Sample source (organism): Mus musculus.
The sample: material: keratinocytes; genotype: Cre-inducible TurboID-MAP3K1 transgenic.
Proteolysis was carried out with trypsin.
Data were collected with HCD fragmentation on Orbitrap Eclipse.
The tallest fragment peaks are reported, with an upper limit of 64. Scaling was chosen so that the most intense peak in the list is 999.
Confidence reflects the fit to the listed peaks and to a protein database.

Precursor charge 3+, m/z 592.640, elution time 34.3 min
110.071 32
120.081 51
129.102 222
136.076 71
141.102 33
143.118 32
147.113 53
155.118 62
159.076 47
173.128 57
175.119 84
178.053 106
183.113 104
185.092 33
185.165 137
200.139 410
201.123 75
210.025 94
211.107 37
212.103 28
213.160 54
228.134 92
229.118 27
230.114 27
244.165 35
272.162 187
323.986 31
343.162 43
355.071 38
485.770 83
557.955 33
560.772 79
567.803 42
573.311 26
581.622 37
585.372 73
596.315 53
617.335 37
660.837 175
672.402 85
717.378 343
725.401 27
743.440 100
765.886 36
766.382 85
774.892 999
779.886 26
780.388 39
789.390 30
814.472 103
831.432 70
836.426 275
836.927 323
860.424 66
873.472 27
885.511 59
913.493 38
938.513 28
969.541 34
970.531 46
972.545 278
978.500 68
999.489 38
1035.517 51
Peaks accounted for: 175.12: y1, 617.34: y5, 978.50: y8, 567.80: y9^2, 660.84: y10^2, 717.38: y11^2, 774.89: y12^2, 831.43: y13^2, 228.13: b2, 343.16: b3, 765.89: y12-H2O^2, 766.38: y12-NH3^2, 211.11: b2-NH3, 200.14: a2, 201.12: internal-LD-CO, 229.12: internal-LD, 136.08: immonium Y
Shortlist:
1) NLDIE[Carbamidomethyl]RPTYTNLNR 60%
Observed mass: 1774.898 Da